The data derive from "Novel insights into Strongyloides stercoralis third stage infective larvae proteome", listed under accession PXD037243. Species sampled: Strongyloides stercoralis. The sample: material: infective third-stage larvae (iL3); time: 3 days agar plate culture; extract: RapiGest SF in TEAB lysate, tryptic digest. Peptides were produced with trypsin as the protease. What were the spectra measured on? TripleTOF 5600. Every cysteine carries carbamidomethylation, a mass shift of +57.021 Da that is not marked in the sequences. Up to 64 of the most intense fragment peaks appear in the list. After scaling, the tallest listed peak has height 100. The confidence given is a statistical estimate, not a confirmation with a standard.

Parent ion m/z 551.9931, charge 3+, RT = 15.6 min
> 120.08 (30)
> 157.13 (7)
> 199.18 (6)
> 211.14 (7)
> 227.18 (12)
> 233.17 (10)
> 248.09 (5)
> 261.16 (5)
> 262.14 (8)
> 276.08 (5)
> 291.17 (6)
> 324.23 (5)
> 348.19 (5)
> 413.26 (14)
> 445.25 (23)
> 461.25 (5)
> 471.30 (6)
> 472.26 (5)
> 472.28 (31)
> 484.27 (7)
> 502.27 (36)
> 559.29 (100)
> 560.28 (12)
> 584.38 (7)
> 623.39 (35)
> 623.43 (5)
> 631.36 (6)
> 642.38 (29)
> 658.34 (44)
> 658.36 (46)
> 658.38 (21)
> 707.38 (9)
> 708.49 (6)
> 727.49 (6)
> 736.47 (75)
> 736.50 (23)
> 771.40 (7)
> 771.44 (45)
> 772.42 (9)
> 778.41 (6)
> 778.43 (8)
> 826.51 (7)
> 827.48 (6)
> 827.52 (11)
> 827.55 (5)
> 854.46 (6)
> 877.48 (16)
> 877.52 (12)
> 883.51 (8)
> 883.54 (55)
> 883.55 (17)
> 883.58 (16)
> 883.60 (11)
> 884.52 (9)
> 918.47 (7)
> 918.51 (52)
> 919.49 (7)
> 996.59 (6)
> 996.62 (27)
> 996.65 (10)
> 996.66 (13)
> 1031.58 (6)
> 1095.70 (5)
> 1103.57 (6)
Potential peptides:
#1 KANVPIIFIVGGPGSGK (very strong)
Theoretical neutral mass: 1652.9614 Da
Matched intensity: 58%
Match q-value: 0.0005
Order not shown by the fragments: K1-V4, P5-I6, S15-K17
Labelled peaks: 120.08: imm F, 199.18: int II-CO, 211.14: int PI, 227.18: int II, 233.17: int IF-CO, 261.16: int IF, 291.17: y3+, 348.19: y4+, 413.26: b4+, 445.25: y5+, 471.30: int PIIF, 502.27: y6+, 559.29: y7+, 623.39: b6+, 658.36: y8+, 736.47: b7+, 771.44: y9+, 883.54: b8+, 918.51: y10+, 996.62: b9+, 1031.58: y11+, 1095.70: b10+